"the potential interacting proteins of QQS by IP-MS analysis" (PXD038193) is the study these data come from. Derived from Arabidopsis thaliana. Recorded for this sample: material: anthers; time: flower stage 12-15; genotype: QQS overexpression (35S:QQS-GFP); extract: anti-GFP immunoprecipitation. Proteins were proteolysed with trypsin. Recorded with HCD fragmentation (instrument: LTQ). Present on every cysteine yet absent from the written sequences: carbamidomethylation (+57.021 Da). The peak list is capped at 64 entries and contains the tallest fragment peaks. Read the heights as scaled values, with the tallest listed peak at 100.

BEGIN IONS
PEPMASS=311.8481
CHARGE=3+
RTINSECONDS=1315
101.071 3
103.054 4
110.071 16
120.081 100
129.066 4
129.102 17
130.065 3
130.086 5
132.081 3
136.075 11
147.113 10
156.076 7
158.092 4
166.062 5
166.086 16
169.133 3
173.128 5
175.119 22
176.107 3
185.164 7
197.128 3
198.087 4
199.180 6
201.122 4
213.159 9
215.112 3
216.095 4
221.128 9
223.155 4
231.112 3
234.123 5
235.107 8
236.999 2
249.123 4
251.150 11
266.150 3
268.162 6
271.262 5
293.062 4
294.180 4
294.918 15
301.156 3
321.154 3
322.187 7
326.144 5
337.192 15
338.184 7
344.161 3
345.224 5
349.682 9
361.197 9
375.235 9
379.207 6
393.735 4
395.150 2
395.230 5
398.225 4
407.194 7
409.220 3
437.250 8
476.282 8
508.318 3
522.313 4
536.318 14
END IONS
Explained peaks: y1 175.119; y2 338.184; y3 437.250; y4 536.318; y5++ 337.192; y6++ 393.735; y1-NH3 158.092; y2-NH3 321.154; int LH-CO 223.155; int LH 251.150; immonium H 110.071; immonium F 120.081; immonium Y 136.075
Top hit: FLHVVYR, 99%
Modified residues: none | Elemental formula: C46H68N12O9 | Precursor mass error: -0.8 ppm | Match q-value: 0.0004 | Precursor neutral mass: 932.522 Da | Stretches of unproven order: none